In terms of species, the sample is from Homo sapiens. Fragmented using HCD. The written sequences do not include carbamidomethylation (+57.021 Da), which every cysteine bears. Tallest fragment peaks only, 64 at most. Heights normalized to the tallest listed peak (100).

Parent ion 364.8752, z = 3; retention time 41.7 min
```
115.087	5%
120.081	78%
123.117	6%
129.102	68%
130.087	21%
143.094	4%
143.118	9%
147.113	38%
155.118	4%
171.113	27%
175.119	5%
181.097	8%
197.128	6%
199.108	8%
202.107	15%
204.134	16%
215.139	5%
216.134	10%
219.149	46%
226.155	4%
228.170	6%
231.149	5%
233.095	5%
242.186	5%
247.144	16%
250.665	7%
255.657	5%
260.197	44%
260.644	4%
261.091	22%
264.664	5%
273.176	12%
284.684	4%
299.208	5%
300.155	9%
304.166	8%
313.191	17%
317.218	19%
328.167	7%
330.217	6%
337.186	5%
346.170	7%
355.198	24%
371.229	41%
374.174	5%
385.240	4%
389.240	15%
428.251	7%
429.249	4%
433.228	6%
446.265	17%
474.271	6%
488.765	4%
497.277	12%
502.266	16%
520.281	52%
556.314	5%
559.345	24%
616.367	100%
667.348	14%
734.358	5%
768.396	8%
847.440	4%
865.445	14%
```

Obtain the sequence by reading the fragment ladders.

The precursor appears at m/z 364.8752 with charge 3+; its neutral mass is 1091.604 Da.

y-ion series, C-terminus onward, starting at 19.018 (water plus a proton):
y1 147.113: +128.095 = K
y2 260.197: +113.084 = L/I
y3 389.240: +129.043 = E
y4 520.281: +131.041 = M
y5 667.348: +147.067 = F
y6 768.396: +101.048 = T
y7 865.445: +97.049 = P
What is left from the last y ion to MH+: 227.17 = tentatively K + V, order unknown

Partial sequence: <227.17>PTFMELK. Leu and Ile weigh the same, so both are written L.

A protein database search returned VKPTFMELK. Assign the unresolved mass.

227.17: VK, 227.163 by calculation
The peptide's calculated mass is 1091.605 Da.

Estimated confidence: 99%
Ions assigned: 120.081 Imm-F; 129.102 y1-18; 130.087 y1-17; 147.113 y1; 228.170 b2; 242.186 y2-18; 260.197 y2; 260.644 y4^2; 371.229 y3-18; 374.174 internal-MEL; 389.240 y3; 433.228 y7^2; 474.271 internal-KPTF; 488.765 y8-17^2; 497.277 y8^2; 502.266 y4-18; 520.281 y4; 556.314 b5-17; 667.348 y5; 768.396 y6; 847.440 y7-18; 865.445 y7